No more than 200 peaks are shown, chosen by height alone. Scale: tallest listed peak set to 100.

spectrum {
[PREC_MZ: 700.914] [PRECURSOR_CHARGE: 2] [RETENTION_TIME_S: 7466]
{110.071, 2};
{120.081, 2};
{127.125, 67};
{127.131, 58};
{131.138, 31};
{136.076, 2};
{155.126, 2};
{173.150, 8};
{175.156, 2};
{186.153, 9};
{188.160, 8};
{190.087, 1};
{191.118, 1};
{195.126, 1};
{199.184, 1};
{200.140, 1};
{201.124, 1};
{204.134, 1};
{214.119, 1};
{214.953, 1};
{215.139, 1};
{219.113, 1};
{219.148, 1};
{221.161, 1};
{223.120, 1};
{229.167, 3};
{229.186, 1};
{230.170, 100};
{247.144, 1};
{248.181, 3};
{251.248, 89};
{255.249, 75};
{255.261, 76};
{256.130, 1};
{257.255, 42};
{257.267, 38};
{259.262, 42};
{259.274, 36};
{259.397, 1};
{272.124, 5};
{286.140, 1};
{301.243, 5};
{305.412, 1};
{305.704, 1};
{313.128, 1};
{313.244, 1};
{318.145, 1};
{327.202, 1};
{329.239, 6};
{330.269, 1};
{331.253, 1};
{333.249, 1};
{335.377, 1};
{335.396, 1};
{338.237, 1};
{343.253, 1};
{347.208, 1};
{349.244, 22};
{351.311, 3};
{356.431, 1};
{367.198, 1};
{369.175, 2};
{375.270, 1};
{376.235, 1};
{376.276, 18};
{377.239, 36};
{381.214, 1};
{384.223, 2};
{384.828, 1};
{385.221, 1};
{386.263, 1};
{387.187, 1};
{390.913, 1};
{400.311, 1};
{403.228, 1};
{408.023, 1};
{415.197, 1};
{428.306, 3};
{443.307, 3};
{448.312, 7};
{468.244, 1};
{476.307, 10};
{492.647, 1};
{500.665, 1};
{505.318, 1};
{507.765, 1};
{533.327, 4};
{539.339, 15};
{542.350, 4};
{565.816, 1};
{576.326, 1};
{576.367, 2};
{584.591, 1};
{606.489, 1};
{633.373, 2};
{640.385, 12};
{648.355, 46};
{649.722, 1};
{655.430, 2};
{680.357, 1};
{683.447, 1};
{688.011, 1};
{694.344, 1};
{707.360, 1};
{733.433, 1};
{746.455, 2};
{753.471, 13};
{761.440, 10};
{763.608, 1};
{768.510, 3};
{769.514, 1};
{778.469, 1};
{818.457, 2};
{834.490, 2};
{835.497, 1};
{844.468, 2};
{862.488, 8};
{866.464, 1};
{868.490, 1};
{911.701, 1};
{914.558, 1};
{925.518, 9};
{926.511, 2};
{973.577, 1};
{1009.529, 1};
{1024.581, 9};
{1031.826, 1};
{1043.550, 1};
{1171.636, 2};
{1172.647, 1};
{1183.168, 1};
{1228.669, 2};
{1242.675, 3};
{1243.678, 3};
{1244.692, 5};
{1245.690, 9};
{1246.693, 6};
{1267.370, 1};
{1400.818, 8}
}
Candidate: [TMT6plex]-FVGDLTYK[TMT6plex]
P(correct): 99%
Mods: a TMT 6/10/11-plex tag on the N-terminus and a TMT 6/10/11-plex tag on K8; Theoretical neutral mass: 1399.8117 Da; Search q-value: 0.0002; Taxon: Mytilus galloprovincialis; Precursor neutral mass: 1399.813 Da
Fragment annotation: 120.081 is imm(F), 127.125 is reporter ion, 127.131 is reporter ion, 131.138 is reporter ion, 136.076 is imm(Y), 230.170 is intact tag, 272.124 is int. VGD, 286.140 is int. GDL, 349.244 is a1, 376.276 is y1, 377.239 is b1, 387.187 is int. GDLT, 448.312 is a2, 476.307 is b2, 533.327 is b3, 539.339 is y2, 640.385 is y3, 648.355 is b4, 753.471 is y4, 761.440 is b5, 834.490 is a6, 835.497 is a6 iso1, 862.488 is b6, 868.490 is y5, 925.518 is y6, 1024.581 is y7, 1400.818 is p

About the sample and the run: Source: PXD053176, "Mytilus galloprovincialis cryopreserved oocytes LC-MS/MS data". Organism(s): Mytilus galloprovincialis. Sample conditions: material: oocytes; multiplexed conditions: seawater control, DMSO 1.5 M, ethylene glycol 1.5 M, each cryoprotectant with flash freezing or monitored slow freezing; fraction: 6. Proteolysis was carried out with trypsin. The instrument in this experiment was LTQ Orbitrap Elite.